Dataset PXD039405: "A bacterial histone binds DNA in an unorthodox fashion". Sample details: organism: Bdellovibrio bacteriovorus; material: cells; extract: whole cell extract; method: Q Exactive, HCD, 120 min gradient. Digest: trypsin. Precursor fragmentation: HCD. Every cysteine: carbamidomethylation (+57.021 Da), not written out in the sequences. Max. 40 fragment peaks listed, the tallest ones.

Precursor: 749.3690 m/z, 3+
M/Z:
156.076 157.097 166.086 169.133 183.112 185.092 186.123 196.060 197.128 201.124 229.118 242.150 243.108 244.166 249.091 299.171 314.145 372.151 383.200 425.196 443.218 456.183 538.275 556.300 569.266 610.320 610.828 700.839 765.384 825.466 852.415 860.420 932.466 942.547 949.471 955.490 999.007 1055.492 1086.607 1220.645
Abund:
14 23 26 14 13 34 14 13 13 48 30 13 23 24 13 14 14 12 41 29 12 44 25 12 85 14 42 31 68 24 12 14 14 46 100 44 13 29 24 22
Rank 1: EVVDLQENQIEPSPVLGNEH
Reliability: 0.99
Also possible: none
Mods: none
Theoretical neutral mass: 2245.0863 Da
Precursor error: -0.5 ppm
Protein match: Response regulator (B9G79_02140, A0A1Z3N4Y8)
Cleavage: one end was not made by the enzyme
Residues whose order the peaks leave open: E1-V2, V3-D4, Q6-Q9, I10-E11, P14-V15, G17-E19
Identified fragments: y1+ = 156.076, PS-CO internal = 157.097, PV-CO internal = 169.133, PS internal = 185.092, PV internal = 197.128, a2+ = 201.124, b2+ = 229.118, LQ internal = 242.150, NQ internal = 243.108, QEN internal = 372.151, y7++ = 383.200, b4-H2O+ = 425.196, b4+ = 443.218, y4+ = 456.183, b5+ = 556.300, y5+ = 569.266, PVLGNE internal = 610.320, y7+ = 765.384, y8+ = 852.415, y9+ = 949.471, b9+ = 1055.492